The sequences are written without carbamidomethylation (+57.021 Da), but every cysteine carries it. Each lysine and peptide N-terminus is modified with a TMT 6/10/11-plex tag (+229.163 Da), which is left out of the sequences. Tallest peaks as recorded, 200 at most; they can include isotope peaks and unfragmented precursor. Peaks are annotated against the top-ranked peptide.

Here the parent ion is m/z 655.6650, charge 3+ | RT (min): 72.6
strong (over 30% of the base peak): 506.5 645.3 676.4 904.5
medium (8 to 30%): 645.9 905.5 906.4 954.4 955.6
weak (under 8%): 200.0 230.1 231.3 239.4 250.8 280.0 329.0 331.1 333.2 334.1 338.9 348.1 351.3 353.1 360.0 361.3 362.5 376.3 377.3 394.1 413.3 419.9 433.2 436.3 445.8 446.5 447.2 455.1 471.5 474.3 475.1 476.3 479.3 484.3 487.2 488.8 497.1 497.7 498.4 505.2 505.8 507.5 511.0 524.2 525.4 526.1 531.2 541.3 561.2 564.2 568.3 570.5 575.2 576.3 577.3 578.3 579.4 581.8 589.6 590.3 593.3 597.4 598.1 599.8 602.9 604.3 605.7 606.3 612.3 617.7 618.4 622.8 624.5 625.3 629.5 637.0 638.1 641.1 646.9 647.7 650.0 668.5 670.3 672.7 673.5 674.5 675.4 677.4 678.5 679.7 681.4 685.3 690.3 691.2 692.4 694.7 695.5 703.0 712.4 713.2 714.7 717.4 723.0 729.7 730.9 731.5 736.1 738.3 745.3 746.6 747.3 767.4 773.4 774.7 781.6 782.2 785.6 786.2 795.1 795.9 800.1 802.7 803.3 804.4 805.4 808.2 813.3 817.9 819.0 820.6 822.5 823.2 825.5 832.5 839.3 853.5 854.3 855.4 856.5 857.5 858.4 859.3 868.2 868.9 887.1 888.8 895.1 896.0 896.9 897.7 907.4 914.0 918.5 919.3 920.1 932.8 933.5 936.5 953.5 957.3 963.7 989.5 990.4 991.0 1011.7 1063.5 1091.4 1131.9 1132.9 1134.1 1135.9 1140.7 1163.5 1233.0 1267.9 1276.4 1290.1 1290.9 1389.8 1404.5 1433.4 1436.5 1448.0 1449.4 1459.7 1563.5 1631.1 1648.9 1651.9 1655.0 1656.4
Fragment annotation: b1 at 361.3, y1 at 376.3, y1 13C at 377.3, b2 at 474.3, b6 2+ at 488.8, y2 at 505.2, y3 at 576.3, y3 13C at 577.3, y8 2+ at 645.3, precursor-H2O 3+ at 650.0, b4 at 676.4, b4 13C at 677.4, y4 at 690.3, y4 13C at 691.2, b9 2+ at 695.5, y10 2+ at 746.6, y11 2+ at 802.7, y6 at 989.5, y6 13C at 990.4
First choice: MLSDYDWINAEK and a sodium ion in place of a proton (+21.982 Da), position not fixed by the fragments, very likely, 90%
Organism: Mus musculus; Measured neutral mass: 1963.973 Da

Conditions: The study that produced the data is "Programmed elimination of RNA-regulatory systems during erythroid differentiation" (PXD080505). Organisms in this study: Homo sapiens and Mus musculus. The digest was prepared with trypsin. Fragmentation = CID. MS2 resolution: low (0.5 m/z tolerance).